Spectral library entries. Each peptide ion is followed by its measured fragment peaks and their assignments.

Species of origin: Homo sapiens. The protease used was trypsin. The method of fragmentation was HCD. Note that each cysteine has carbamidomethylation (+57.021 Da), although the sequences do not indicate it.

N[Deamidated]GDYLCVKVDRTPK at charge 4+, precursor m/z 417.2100
  mz 101.071 intens 6
  mz 102.055 intens 10
  mz 104.053 intens 5
  mz 110.072 intens 15
  mz 119.049 intens 5
  mz 120.081 intens 47
  mz 127.050 intens 31
  mz 129.102 intens 66 = y1-H2O
  mz 130.086 intens 10 = y1-NH3
  mz 131.118 intens 7
  mz 133.043 intens 9 = immonium C(cam)
  mz 136.076 intens 100 = immonium Y
  mz 143.117 intens 7
  mz 145.061 intens 25 = a2
  mz 147.113 intens 14 = y1
  mz 158.092 intens 5
  mz 173.056 intens 18 = b2
  mz 173.129 intens 8
  mz 175.119 intens 26
  mz 187.144 intens 8
  mz 197.129 intens 13
  mz 199.180 intens 5
  mz 201.123 intens 10
  mz 215.139 intens 8
  mz 217.137 intens 6
  mz 223.108 intens 6
  mz 226.155 intens 5 = y2-H2O
  mz 232.112 intens 22 = internal-CV-CO
  mz 233.165 intens 20
  mz 244.165 intens 10 = y2
  mz 249.160 intens 16
  mz 251.102 intens 30 = internal-DY-CO
  mz 260.106 intens 5 = internal-CV
  mz 261.159 intens 5
  mz 274.121 intens 9 = internal-LC
  mz 279.097 intens 5 = internal-DY
  mz 288.083 intens 7 = b3
  mz 304.163 intens 6
  mz 368.206 intens 5 = y9^3+
  mz 395.204 intens 6
  mz 405.903 intens 7 = y10^3+
  mz 422.257 intens 9 = y7^2+
  mz 444.258 intens 12
  mz 460.251 intens 5 = y11^3+
  mz 471.791 intens 9 = y8^2+
  mz 501.320 intens 7
  mz 516.960 intens 5
  mz 542.799 intens 5 = y9-H2O^2+
  mz 543.298 intens 11
  mz 551.806 intens 39 = y9^2+
  mz 563.330 intens 9
  mz 566.269 intens 9
  mz 575.297 intens 31
  mz 584.318 intens 5
  mz 593.336 intens 5
  mz 599.343 intens 5 = y10-H2O^2+
  mz 600.345 intens 6
  mz 608.348 intens 21 = y10^2+
  mz 616.341 intens 11 = y5
  mz 617.359 intens 8
  mz 689.876 intens 6 = y11^2+
  mz 715.410 intens 22 = y6
  mz 735.379 intens 9
  mz 843.504 intens 20 = y7
Certainty: high, 90%

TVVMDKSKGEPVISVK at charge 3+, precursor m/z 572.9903
  mz 101.071 intens 11
  mz 102.055 intens 3 = immonium E
  mz 104.053 intens 2 = immonium M
  mz 110.072 intens 4
  mz 115.087 intens 2
  mz 120.081 intens 4
  mz 128.107 intens 6
  mz 129.102 intens 41 = y1-H2O
  mz 130.086 intens 9 = y1-NH3
  mz 136.076 intens 2
  mz 147.113 intens 15 = y1
  mz 155.118 intens 10
  mz 157.133 intens 3
  mz 169.133 intens 5 = internal-PV-CO
  mz 171.149 intens 2
  mz 173.128 intens 100 = a2
  mz 175.119 intens 4
  mz 183.113 intens 2 = b2-H2O
  mz 197.128 intens 5 = internal-PV
  mz 201.123 intens 29 = b2
  mz 203.121 intens 8 = internal-VM-CO
  mz 209.091 intens 2 = internal-EP-H2O
  mz 216.134 intens 2 = internal-KS
  mz 226.118 intens 7
  mz 227.102 intens 2 = internal-EP
  mz 231.117 intens 3 = internal-VM
  mz 240.132 intens 2
  mz 244.129 intens 8 = internal-DK
  mz 246.181 intens 5 = y2
  mz 300.191 intens 3 = b3
  mz 310.212 intens 2 = internal-PVI
  mz 321.712 intens 2 = y6^2+
  mz 333.213 intens 11 = y3
  mz 346.143 intens 2 = internal-VMD
  mz 375.170 intens 2 = internal-MDK
  mz 397.246 intens 2 = internal-PVIS
  mz 446.298 intens 6 = y4
  mz 451.246 intens 3
  mz 462.202 intens 2 = internal-MDKS
  mz 474.237 intens 2 = internal-VMDK
  mz 522.276 intens 2
  mz 561.271 intens 3
  mz 586.359 intens 6 = y11^2+
  mz 598.316 intens 1
  mz 627.328 intens 2 = b12-H2O^2+
  mz 636.333 intens 2 = b12^2+
  mz 642.417 intens 11 = y6
  mz 643.870 intens 5 = y12^2+
  mz 689.364 intens 2
  mz 700.380 intens 2 = y13-H2O^2+
  mz 709.389 intens 7 = y13^2+
  mz 749.914 intens 1 = y14-H2O^2+
  mz 758.923 intens 13 = y14^2+
  mz 776.360 intens 2
  mz 828.483 intens 9 = y8
  mz 841.438 intens 2
  mz 875.431 intens 4
  mz 956.579 intens 5 = y9
  mz 972.492 intens 2
  mz 1025.603 intens 2 = y10-H2O
  mz 1043.607 intens 9 = y10
  mz 1071.540 intens 2
  mz 1085.559 intens 2
  mz 1184.622 intens 2
Certainty: very high, 99%

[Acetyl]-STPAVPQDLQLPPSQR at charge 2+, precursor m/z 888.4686
  mz 102.055 intens 5 = a1
  mz 115.087 intens 3
  mz 120.081 intens 5
  mz 129.102 intens 3
  mz 136.076 intens 5
  mz 141.102 intens 3 = internal-PA-CO
  mz 169.097 intens 36 = internal-PA
  mz 175.118 intens 6 = y1
  mz 187.107 intens 17
  mz 201.123 intens 3 = internal-DL-CO
  mz 211.144 intens 2 = internal-LP
  mz 213.086 intens 7 = b2-H2O
  mz 226.118 intens 12 = internal-PQ
  mz 229.117 intens 2 = internal-DL
  mz 231.096 intens 2 = b2
  mz 240.170 intens 16
  mz 244.165 intens 2
  mz 268.165 intens 27 = internal-PAV
  mz 270.144 intens 3 = internal-TPA
  mz 284.160 intens 98
  mz 292.128 intens 2
  mz 310.138 intens 7 = b3-H2O
  mz 328.149 intens 23 = b3
  mz 341.144 intens 10 = internal-PQD
  mz 343.197 intens 7
  mz 363.165 intens 16
  mz 369.212 intens 2 = internal-TPAV
  mz 381.176 intens 15 = b4-H2O
  mz 388.098 intens 6
  mz 399.186 intens 66 = b4
  mz 416.237 intens 7
  mz 434.241 intens 6
  mz 454.229 intens 7 = internal-PQDL
  mz 459.191 intens 2
  mz 462.233 intens 8
  mz 470.260 intens 3 = a5
  mz 473.256 intens 7
  mz 480.246 intens 6 = b5-H2O
  mz 487.268 intens 7
  mz 498.254 intens 10 = b5
  mz 501.182 intens 7
  mz 505.283 intens 7
  mz 515.304 intens 3
  mz 516.307 intens 5
  mz 530.225 intens 7
  mz 542.323 intens 2
  mz 572.217 intens 7
  mz 582.286 intens 18 = internal-PQDLQ
  mz 584.314 intens 100 = y5
  mz 586.347 intens 13
  mz 587.343 intens 19
  mz 604.350 intens 3
  mz 605.353 intens 9
  mz 631.328 intens 5 = y11-NH3^2+
  mz 639.842 intens 23 = y11^2+
  mz 695.372 intens 17 = internal-PQDLQL
  mz 697.398 intens 14 = y6
  mz 825.453 intens 5 = y7
  mz 890.459 intens 16
  mz 938.535 intens 7 = y8
  mz 1019.449 intens 2
  mz 1053.576 intens 3
  mz 1192.615 intens 3 = b11
  mz 1278.677 intens 82 = y11
Certainty: very high, 99%